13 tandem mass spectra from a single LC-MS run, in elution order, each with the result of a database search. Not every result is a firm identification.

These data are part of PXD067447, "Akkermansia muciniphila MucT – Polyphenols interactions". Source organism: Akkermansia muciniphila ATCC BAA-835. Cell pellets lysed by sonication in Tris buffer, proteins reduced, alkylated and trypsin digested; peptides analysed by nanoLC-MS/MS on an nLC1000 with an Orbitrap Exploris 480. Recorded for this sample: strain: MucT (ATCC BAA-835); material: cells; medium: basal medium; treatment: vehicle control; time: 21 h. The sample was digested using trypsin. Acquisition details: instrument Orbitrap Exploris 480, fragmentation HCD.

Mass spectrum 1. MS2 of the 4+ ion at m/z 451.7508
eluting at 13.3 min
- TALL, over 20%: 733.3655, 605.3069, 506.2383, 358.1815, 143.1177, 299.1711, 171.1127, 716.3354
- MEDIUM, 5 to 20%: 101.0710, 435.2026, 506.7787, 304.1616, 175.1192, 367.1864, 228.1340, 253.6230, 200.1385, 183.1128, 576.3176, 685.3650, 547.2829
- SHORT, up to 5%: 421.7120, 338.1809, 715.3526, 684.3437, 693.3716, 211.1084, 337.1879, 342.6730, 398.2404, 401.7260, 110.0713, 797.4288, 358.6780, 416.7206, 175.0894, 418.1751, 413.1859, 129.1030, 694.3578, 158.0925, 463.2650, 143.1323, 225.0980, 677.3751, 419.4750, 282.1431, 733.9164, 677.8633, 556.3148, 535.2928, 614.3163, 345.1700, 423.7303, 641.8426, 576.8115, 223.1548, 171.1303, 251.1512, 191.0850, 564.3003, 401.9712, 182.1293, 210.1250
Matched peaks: 175.1192 = y1, 547.2829 = y5, 684.3437 = y6, 342.6730 = y6^2, 797.4288 = y7, 463.2650 = y8^2, 506.7787 = y9^2, 556.3148 = y10^2, 641.8426 = y12^2, 677.3751 = y13^2, 733.9164 = y14^2, 535.2928 = y15^3, 564.3003 = y16^3, 338.1809 = b3, 693.3716 = b7, 158.0925 = y1-17, 576.3176 = y11-17^2, 183.1128 = b2-18, 110.0713 = imm H
Shortlist: {"LSHIANGVSKLHGEVSR": 0.90}
Measured neutral mass: 1802.974 Da
Likely interfering peptide: AVQVAMER [z=2] - 171.1127 = b2, 299.1711 = b3, 304.1616 = y2, 398.2404 = b4, 435.2026 = y3, 506.2383 = y4, 605.3069 = y5, 733.3655 = y6

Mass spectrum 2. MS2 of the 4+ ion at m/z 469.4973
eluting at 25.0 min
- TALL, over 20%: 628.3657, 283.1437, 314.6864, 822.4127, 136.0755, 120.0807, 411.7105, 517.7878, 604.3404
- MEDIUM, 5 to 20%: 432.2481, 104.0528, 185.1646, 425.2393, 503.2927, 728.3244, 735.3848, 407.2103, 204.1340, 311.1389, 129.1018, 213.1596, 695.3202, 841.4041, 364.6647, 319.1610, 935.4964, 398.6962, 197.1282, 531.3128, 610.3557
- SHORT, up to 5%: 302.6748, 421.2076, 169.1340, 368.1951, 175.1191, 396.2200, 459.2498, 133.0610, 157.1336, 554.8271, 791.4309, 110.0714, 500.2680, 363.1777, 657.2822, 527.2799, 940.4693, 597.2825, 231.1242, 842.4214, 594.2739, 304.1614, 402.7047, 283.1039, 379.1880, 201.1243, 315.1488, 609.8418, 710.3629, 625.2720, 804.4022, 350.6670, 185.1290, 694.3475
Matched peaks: 175.1191 = y1, 304.1614 = y2, 432.2481 = y3, 503.2927 = y4, 604.3404 = y5, 302.6748 = y5^2, 735.3848 = y6, 368.1951 = y6^2, 822.4127 = y7, 411.7105 = y7^2, 935.4964 = y8, 517.7878 = y9^2, 609.8418 = y11^2, 657.2822 = b5, 728.3244 = b6, 364.6647 = b6^2, 841.4041 = b7, 421.2076 = b7^2, 940.4693 = b8, 527.2799 = b9^2, 804.4022 = y7-18, 402.7047 = y7-18^2, 459.2498 = y8-18^2, 379.1880 = b3-18, 842.4214 = b15-17^2, 104.0528 = imm M, 110.0714 = imm H
Shortlist: {"MKHMEAIVLSMTAKER": 0.99}
Measured neutral mass: 1873.960 Da

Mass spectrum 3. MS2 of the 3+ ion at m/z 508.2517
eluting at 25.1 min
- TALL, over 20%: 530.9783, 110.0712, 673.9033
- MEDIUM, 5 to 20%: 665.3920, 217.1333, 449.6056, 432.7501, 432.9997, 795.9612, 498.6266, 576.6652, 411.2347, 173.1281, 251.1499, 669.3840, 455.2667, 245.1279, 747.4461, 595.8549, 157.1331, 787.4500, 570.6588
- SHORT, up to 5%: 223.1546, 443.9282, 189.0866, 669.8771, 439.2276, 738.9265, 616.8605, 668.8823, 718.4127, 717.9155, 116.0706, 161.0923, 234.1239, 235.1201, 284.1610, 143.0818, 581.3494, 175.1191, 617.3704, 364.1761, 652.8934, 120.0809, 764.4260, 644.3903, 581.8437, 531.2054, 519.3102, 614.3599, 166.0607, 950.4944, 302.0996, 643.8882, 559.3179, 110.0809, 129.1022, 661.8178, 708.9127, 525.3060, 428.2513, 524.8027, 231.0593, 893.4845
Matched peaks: 764.4260 = y7, 893.4845 = y8, 950.4944 = y9, 661.8178 = y13^2, 129.1022 = y1-18, 173.1281 = a2, 120.0809 = imm F
Shortlist: {"SLDDAAGEAFDKVGK": 0.90}
Measured neutral mass: 1521.733 Da

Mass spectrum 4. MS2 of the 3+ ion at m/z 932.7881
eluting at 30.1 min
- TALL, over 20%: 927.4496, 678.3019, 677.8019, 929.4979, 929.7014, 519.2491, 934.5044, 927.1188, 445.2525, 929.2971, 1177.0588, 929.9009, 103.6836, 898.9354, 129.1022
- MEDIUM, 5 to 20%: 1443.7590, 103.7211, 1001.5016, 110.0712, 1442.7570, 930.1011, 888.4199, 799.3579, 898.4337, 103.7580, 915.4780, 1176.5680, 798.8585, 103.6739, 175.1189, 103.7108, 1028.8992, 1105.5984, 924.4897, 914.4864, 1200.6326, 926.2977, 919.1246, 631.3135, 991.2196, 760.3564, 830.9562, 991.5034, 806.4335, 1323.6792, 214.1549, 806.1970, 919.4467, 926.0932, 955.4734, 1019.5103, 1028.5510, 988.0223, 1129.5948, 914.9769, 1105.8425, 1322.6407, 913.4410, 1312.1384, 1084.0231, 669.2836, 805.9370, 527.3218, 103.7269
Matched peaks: 175.1189 = y1, 445.2525 = y5, 631.3135 = y7, 760.3564 = y8, 888.4199 = y9, 1001.5016 = y10, 1129.5948 = y11, 1200.6326 = y12, 1442.7570 = y14, 519.2491 = b8^2, 677.8019 = b11^2, 798.8585 = b13^2, 898.4337 = b15^2, 1176.5680 = b20^2, 669.2836 = b11-17^2, 927.1188 = parent-17^3, 678.3019 = b11^2 iso1, 799.3579 = b13^2 iso1, 898.9354 = b15^2 iso1, 927.4496 = parent-17^3 iso1, 1443.7590 = y14 iso1
Shortlist: {"RFRYANNDMADLEAKLQEADAAGAR": 0.90}
Measured neutral mass: 2795.342 Da

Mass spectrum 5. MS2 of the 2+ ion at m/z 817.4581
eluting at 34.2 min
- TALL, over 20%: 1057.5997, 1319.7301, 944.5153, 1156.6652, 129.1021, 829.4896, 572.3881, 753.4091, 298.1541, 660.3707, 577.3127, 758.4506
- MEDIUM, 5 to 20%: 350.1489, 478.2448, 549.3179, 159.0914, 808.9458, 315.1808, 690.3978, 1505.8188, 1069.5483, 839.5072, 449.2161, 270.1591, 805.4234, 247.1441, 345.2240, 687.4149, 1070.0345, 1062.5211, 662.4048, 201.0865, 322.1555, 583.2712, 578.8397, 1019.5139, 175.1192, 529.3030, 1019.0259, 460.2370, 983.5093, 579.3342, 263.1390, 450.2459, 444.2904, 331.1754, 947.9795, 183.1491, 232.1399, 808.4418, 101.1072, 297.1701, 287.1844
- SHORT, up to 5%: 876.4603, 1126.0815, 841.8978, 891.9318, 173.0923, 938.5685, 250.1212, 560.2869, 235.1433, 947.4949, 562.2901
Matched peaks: 175.1192 = y1, 232.1399 = y2, 345.2240 = y3, 444.2904 = y4, 572.3881 = y5, 687.4149 = y6, 758.4506 = y7, 829.4896 = y8, 944.5153 = y9, 1057.5997 = y10, 529.3030 = y10^2, 1156.6652 = y11, 578.8397 = y11^2, 1319.7301 = y12, 660.3707 = y12^2, 1505.8188 = y13, 753.4091 = y13^2, 315.1808 = b2, 478.2448 = b3, 577.3127 = b4, 690.3978 = b5, 805.4234 = b6, 876.4603 = b7, 947.4949 = b8, 1062.5211 = b9, 297.1701 = b2-18, 298.1541 = b2-17, 460.2370 = b3-18, 560.2869 = b4-17, 101.1072 = a1, 287.1844 = a2, 450.2459 = a3, 549.3179 = a4, 662.4048 = a5, 808.9458 = parent-17^2, 235.1433 = int(YV-28), 263.1390 = int(YV), 322.1555 = int(WY-28), 350.1489 = int(WY), 449.2161 = int(WYV), 159.0914 = imm W
Shortlist: {"KWYVIDAADKVLGR": 0.99}
Measured neutral mass: 1632.902 Da

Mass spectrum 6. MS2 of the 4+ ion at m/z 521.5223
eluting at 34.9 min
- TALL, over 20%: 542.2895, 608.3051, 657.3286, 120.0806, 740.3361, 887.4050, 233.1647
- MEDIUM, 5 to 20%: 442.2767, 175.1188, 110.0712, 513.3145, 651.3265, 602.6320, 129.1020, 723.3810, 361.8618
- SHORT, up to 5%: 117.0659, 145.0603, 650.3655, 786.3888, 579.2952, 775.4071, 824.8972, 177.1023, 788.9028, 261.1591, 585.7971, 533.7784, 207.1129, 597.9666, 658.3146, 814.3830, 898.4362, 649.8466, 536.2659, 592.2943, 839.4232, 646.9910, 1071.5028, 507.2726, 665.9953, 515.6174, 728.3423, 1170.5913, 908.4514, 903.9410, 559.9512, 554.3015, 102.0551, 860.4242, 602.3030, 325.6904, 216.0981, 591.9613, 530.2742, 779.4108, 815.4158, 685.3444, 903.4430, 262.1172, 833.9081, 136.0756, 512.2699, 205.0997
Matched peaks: 175.1188 = y1, 554.3015 = y4, 685.3444 = y5, 814.3830 = y6, 542.2895 = y8^2, 361.8618 = y8^3, 530.2742 = y12^3, 579.2952 = y13^3, 608.3051 = y14^3, 657.3286 = y15^3, 261.1591 = b2, 833.9081 = b13^2, 533.7784 = y8-17^2, 786.3888 = y12-17^2, 903.4430 = y14-17^2, 824.8972 = b13-18^2, 233.1647 = a2, 102.0551 = imm E, 110.0712 = imm H, 120.0806 = imm F, 903.9410 = y14-17^2 iso1
Shortlist: {"LFSFSRFDLREMHLER": 0.90}
Measured neutral mass: 2082.060 Da

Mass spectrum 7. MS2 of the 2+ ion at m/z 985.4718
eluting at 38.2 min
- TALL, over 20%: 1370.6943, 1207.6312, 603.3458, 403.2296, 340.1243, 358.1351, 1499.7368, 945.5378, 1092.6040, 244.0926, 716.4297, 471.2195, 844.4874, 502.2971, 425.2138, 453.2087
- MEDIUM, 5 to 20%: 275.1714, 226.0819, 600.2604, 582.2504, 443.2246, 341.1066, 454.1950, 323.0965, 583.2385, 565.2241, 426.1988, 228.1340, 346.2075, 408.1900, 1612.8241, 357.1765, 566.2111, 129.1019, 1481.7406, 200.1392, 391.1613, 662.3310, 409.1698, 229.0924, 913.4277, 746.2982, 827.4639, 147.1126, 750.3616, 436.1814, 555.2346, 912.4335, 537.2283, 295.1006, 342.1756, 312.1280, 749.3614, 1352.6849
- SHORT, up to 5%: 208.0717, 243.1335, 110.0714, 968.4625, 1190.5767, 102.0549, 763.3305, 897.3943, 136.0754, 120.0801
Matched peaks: 147.1126 = y1, 275.1714 = y3, 346.2075 = y4, 403.2296 = y5, 502.2971 = y6, 603.3458 = y7, 716.4297 = y8, 844.4874 = y9, 945.5378 = y10, 1092.6040 = y11, 1207.6312 = y12, 1370.6943 = y13, 1499.7368 = y14, 1612.8241 = y15, 244.0926 = b2, 358.1351 = b3, 471.2195 = b4, 600.2604 = b5, 763.3305 = b6, 129.1019 = y1-18, 200.1392 = y2-18, 827.4639 = y9-17, 1352.6849 = y13-18, 226.0819 = b2-18, 340.1243 = b3-18, 341.1066 = b3-17, 453.2087 = b4-18, 454.1950 = b4-17, 582.2504 = b5-18, 583.2385 = b5-17, 746.2982 = b6-17, 102.0549 = a1, 443.2246 = a4, 228.1340 = int(NL), 229.0924 = int(NN), 243.1335 = int(LE), 342.1756 = int(NNL), 357.1765 = int(NLE), 120.0801 = imm F, 136.0754 = imm Y
Shortlist: {"ENNLEYDFTQITVGAGAK": 0.90}
Measured neutral mass: 1968.929 Da

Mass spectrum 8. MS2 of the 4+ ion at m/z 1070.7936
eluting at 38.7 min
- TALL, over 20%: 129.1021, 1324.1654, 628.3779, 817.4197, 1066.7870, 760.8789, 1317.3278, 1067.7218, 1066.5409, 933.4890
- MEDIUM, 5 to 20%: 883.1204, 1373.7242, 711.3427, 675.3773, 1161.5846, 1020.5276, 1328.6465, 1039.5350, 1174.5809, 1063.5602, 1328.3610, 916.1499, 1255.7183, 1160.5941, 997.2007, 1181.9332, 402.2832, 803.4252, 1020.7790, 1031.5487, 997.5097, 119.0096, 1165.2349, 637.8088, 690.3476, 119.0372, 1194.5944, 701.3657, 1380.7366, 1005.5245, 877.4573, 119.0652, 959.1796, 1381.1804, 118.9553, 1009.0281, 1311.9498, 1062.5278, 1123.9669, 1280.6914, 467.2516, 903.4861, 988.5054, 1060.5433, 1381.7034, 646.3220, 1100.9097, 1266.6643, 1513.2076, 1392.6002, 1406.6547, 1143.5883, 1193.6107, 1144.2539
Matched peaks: 402.2832 = y3, 675.3773 = y6, 903.4861 = y8, 1031.5487 = y9, 1160.5941 = y10, 646.3220 = y11^2, 1406.6547 = y12, 1161.5846 = y30^3, 1317.3278 = y35^3, 1174.5809 = b21^2, 1280.6914 = b23^2, 1324.1654 = b24^2, 883.1204 = b24^3, 1373.7242 = b25^2, 916.1499 = b25^3, 129.1021 = y1-18, 637.8088 = y11-17^2, 1020.5276 = b19-17^2, 1066.5409 = parent-17^4, 1066.7870 = parent-17^4 iso1
Shortlist: {"SDKPGSIITEDLKLHDHLGYQLVSVQDMEQDIASDVRK": 0.90}
Measured neutral mass: 4279.145 Da

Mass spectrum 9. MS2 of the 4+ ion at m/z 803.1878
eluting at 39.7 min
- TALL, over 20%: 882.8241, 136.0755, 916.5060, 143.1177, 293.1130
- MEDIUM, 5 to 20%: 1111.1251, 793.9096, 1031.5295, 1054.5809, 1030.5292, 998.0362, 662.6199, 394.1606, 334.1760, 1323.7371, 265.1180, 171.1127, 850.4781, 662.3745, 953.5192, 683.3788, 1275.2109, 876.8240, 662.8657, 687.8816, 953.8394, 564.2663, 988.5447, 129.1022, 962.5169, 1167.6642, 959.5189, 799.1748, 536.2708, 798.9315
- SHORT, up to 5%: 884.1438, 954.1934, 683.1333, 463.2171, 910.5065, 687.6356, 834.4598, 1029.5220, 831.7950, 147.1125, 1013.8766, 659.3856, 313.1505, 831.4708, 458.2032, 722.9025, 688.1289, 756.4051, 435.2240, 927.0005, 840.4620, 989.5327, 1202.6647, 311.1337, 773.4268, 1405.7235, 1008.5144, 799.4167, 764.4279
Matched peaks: 147.1125 = y1, 659.3856 = y5, 988.5447 = y8, 1202.6647 = y10, 722.9025 = y12^2, 927.0005 = y15^2, 962.5169 = y16^2, 998.0362 = y17^2, 1054.5809 = y18^2, 1111.1251 = y19^2, 1167.6642 = y20^2, 831.4708 = y22^3, 1275.2109 = y23^2, 850.4781 = y23^3, 1323.7371 = y24^2, 882.8241 = y24^3, 916.5060 = y25^3, 959.5189 = y26^3, 1013.8766 = y27^3, 171.1127 = b2, 334.1760 = b3, 463.2171 = b4, 564.2663 = b5, 129.1022 = y1-18, 756.4051 = y6-18, 953.5192 = y16-18^2, 989.5327 = y17-17^2, 143.1177 = a2, 435.2240 = a4, 536.2708 = a5, 798.9315 = parent-17^4, 265.1180 = int(YE-28), 293.1130 = int(YE), 313.1505 = int(TPGG), 394.1606 = int(YET), 136.0755 = imm Y
Shortlist: {"GIYETPGGTILLAAHRDIETITIDREVQK": 0.99}
Measured neutral mass: 3208.722 Da

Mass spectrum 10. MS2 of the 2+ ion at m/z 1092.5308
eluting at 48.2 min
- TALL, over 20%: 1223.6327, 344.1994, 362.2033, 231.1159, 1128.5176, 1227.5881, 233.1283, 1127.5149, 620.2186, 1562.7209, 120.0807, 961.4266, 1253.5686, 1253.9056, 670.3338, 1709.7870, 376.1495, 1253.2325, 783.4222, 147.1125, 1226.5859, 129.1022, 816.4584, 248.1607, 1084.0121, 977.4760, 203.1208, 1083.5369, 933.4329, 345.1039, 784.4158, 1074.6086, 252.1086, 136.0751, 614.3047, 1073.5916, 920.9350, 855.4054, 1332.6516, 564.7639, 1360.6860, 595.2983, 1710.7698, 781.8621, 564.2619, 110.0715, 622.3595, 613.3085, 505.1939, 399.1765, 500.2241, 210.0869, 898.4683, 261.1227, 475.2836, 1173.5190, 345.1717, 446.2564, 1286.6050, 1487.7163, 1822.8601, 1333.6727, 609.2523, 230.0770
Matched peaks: 147.1125 = y1, 248.1607 = y2, 362.2033 = y3, 475.2836 = y4, 622.3595 = y5, 898.4683 = y7, 1223.6327 = y10, 1360.6860 = y11, 920.9350 = y15^2, 977.4760 = y16^2, 231.1159 = b2, 344.1994 = b3, 961.4266 = b8, 1173.5190 = b10, 1286.6050 = b11, 1562.7209 = b13, 781.8621 = b13^2, 1709.7870 = b14, 855.4054 = b14^2, 1822.8601 = b15, 129.1022 = y1-18, 345.1717 = y3-17, 203.1208 = a2, 933.4329 = a8, 1083.5369 = parent-18^2, 1084.0121 = parent-17^2, 110.0715 = imm H, 120.0807 = imm F
Shortlist: {"MVLMFSDHPDIFEFINTK": 0.99}
Measured neutral mass: 2183.047 Da

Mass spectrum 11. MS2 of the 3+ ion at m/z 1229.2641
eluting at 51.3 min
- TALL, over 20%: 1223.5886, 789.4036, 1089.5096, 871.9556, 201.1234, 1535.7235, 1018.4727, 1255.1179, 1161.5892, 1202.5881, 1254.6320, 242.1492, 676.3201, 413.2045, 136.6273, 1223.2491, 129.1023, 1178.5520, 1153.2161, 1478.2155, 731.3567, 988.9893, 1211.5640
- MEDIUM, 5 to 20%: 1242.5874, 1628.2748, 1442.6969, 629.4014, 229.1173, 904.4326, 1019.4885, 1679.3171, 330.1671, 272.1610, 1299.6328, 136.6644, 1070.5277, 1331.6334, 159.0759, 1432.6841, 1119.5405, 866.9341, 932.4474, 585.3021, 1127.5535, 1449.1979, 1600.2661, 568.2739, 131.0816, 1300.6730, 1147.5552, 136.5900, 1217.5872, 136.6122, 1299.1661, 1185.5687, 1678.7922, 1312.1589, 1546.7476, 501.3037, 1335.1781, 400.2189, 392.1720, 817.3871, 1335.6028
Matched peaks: 392.1720 = y3, 676.3201 = y6, 789.4036 = y7, 904.4326 = y8, 1018.4727 = y9, 1089.5096 = y10, 1202.5881 = y11, 1331.6334 = y12, 1432.6841 = y13, 1546.7476 = y14, 1161.5892 = y20^2, 1254.6320 = y22^2, 1312.1589 = y23^2, 1442.6969 = y25^2, 1478.2155 = y26^2, 1535.7235 = y27^2, 1628.2748 = y29^2, 1678.7922 = y30^2, 1119.5405 = y30^3, 1153.2161 = y31^3, 229.1173 = b2, 330.1671 = b3, 731.3567 = b7, 1178.5520 = b11, 817.3871 = b15^2, 866.9341 = b16^2, 932.4474 = b17^2, 988.9893 = b18^2, 1070.5277 = b19^2, 1127.5535 = b20^2, 1242.5874 = b22^2, 1449.1979 = b26^2, 1185.5687 = y11-17, 413.2045 = b4-18, 201.1234 = a2, 1223.2491 = parent-18^3, 1223.5886 = parent-17^3, 131.0816 = int(TG-28), 159.0759 = int(TG)
Shortlist: {"DITTGKDANFDADRLVMLYNTELANDLGNLCNR": 0.99}
Measured neutral mass: 3684.770 Da

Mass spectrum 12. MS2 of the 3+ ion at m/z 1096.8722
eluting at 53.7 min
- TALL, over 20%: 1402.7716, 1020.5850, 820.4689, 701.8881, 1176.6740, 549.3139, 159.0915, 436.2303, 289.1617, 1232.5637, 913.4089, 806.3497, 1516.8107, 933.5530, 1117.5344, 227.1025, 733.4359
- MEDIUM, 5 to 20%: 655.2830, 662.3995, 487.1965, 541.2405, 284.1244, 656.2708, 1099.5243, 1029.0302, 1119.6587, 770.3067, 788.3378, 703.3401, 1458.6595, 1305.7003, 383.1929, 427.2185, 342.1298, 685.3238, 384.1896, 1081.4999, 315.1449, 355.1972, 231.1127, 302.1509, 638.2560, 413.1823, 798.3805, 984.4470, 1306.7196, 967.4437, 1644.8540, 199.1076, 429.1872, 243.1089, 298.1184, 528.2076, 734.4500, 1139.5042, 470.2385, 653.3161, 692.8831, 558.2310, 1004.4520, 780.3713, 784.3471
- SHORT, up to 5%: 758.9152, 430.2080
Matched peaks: 289.1617 = y3, 436.2303 = y4, 549.3139 = y5, 662.3995 = y6, 733.4359 = y7, 820.4689 = y8, 933.5530 = y9, 1020.5850 = y10, 1119.6587 = y11, 1176.6740 = y12, 1402.7716 = y14, 701.8881 = y14^2, 1516.8107 = y15, 758.9152 = y15^2, 1029.0302 = y19^2, 703.3401 = b7, 806.3497 = b8, 1004.4520 = b10, 1117.5344 = b11, 1232.5637 = b12, 1458.6595 = b14, 692.8831 = y14-18^2, 231.1127 = b2-18, 302.1509 = b3-18, 470.2385 = b5-18, 685.3238 = b7-18, 788.3378 = b8-18, 1099.5243 = b11-18, 199.1076 = int(PT), 227.1025 = int(PE), 243.1089 = int(QN), 284.1244 = int(PEG), 315.1449 = int(WQ), 342.1298 = int(DPE), 383.1929 = int(PEGV), 384.1896 = int(PASQ), 413.1823 = int(PEW), 427.2185 = int(PTID), 429.1872 = int(WQN), 487.1965 = int(PASQC), 528.2076 = int(DPEW), 541.2405 = int(PEWQ), 558.2310 = int(EWQN), 653.3161 = int(PTIDPE), 655.2830 = int(PEWQN), 159.0915 = imm W
Shortlist: {"FTAPASQCPTIDPEWQNPEGVSLSAILFGGR": 0.99}
Measured neutral mass: 3287.595 Da

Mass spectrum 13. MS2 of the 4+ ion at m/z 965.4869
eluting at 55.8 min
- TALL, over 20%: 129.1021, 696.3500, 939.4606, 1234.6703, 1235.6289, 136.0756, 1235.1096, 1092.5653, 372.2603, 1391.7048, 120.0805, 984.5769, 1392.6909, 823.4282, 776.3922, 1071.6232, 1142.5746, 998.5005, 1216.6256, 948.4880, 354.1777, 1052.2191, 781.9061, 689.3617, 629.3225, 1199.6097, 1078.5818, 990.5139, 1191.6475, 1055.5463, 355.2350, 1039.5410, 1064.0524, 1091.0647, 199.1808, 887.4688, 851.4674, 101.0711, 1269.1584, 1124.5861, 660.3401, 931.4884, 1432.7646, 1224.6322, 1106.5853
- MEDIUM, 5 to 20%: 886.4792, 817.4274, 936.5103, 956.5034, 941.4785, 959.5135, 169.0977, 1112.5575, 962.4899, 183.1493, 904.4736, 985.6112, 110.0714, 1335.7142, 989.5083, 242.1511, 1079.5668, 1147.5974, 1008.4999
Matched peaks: 629.3225 = y6, 776.3922 = y7, 939.4606 = y8, 1391.7048 = y13, 696.3500 = y13^2, 817.4274 = b7, 998.5005 = b17^2, 1064.0524 = b18^2, 1092.5653 = b19^2, 823.4282 = b22^3, 129.1021 = y1-18, 989.5083 = b17-18^2, 1055.5463 = b18-17^2, 354.1777 = int(NAPA), 101.0711 = imm Q, 120.0805 = imm F, 136.0756 = imm Y
Shortlist: {"KVLTDMESLIRQFMTTTMGVNAPAGQVYFAAENPK": 0.60}
Measured neutral mass: 3857.918 Da